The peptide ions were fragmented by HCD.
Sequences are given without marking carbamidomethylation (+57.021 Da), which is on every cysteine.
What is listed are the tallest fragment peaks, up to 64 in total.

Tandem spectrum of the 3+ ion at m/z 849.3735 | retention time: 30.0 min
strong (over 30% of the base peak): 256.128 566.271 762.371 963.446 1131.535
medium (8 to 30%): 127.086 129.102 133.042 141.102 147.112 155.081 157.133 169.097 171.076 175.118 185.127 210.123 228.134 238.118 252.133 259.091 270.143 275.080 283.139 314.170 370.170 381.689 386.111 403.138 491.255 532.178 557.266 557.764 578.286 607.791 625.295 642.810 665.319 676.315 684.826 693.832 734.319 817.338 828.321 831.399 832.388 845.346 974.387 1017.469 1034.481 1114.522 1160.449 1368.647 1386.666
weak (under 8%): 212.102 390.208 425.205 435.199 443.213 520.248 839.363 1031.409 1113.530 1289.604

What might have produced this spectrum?
1. ALEECNQEGEPGTPANSPSSTSQR (prob. 99%)

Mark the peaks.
{"127.086": "internal PG-CO", "133.042": "imm C(cam)", "141.102": "internal PA-CO", "155.081": "internal PG", "157.133": "a2", "169.097": "internal PA", "175.118": "y1", "185.127": "b2", "238.118": "internal PGT-H2O", "252.133": "internal TPA-H2O", "256.128": "internal PGT", "259.091": "internal EE", "270.143": "internal TPA", "275.080": "internal CN", "283.139": "internal PAN", "314.170": "b3", "370.170": "internal PANS", "381.689": "y7²⁺", "390.208": "y3", "403.138": "internal CNQ", "425.205": "y8²⁺", "443.213": "b4", "491.255": "y4", "532.178": "internal ECNQ", "557.266": "y11-H2O²⁺", "557.764": "y11-H2O²⁺ isotope", "566.271": "y11²⁺", "578.286": "y5", "607.791": "y12-H2O²⁺", "665.319": "y6", "684.826": "y14-H2O²⁺", "693.832": "y14²⁺", "762.371": "y7", "828.321": "b7-NH3", "831.399": "y8-H2O", "845.346": "b7", "963.446": "y9", "974.387": "b8", "1031.409": "b9", "1034.481": "y10", "1113.530": "y11-H2O", "1131.535": "y11", "1160.449": "b10", "1289.604": "y13", "1368.647": "y14-H2O", "1386.666": "y14"}

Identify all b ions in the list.
b2, b3, b4, b7, b8, b9 and b10.